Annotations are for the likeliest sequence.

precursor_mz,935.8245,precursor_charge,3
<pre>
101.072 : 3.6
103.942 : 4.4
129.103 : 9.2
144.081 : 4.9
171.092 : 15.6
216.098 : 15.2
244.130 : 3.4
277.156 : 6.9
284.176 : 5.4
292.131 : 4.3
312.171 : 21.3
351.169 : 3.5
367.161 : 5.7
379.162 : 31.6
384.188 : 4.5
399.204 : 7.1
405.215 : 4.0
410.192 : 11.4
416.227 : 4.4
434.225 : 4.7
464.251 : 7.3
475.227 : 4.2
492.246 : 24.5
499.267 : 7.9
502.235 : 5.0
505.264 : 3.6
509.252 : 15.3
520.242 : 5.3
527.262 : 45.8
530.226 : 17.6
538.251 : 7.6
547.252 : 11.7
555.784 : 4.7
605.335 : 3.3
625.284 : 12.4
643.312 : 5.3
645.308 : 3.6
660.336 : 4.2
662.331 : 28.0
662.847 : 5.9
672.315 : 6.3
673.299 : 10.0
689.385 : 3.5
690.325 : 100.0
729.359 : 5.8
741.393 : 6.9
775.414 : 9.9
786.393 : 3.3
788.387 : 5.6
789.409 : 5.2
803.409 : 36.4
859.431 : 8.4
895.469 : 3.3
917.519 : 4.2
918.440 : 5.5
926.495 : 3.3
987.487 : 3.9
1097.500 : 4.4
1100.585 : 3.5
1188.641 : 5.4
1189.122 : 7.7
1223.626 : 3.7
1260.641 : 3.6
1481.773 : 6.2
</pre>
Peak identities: 788.387 = y8 | 859.431 = y9 +A | 987.487 = y10 +Q | 1100.585 = y11 +L | 1481.773 = y15 | 741.393 = y15++ | 1188.641 = y22++ | 803.409 = b7 | 555.784 = b9++ +LH(cam) | 1223.626 = b10 +L | 662.847 = b11++ +T | 789.409 = b14++ +PGV | 129.103 = y1-H2O | 101.072 = immonium Q
Sequence: VSDKPEFLH(cam)LTPGVQLQAGGDNLGQK [20%] or VSDK(cam)PEFLHLTPGVQLQAGGDNLGQK [10%]
Measured neutral mass: 2804.452 Da

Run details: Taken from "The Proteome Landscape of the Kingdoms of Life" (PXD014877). Sample conditions: organism: Gallus gallus; fraction: high-pH fraction 7. Digestion was done with trypsin. Fragmentation: HCD; instrument: Q Exactive.